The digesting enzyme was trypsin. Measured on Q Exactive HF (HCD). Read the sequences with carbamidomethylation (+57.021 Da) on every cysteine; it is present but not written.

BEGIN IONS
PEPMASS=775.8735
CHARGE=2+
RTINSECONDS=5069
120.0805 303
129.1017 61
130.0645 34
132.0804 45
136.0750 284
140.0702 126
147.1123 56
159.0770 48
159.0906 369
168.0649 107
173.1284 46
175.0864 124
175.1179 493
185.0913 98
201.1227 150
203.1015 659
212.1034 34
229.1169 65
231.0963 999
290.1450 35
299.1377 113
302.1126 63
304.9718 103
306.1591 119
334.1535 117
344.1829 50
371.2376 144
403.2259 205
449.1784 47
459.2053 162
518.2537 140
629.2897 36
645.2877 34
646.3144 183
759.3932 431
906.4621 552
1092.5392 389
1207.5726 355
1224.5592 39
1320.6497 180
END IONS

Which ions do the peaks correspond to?
175.1179 y1, 290.1450 y2, 403.2259 y3, 518.2537 y4, 646.3144 y5, 759.3932 y6, 906.4621 y7, 1092.5392 y8, 1207.5726 y9, 1320.6497 y10, 231.0963 b2, 344.1829 b3, 459.2053 b4, 645.2877 b5, 629.2897 y5-NH3, 203.1015 a2, 201.1227 LD-CO internal, 229.1169 LD internal, 302.1126 DW internal, 306.1591 WF-CO internal, 334.1535 WF internal, 449.1784 DWF internal, 120.0805 imm(F), 159.0906 imm(W)

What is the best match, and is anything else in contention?
TELDWFLQDLDR (99%)

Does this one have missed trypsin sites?
No.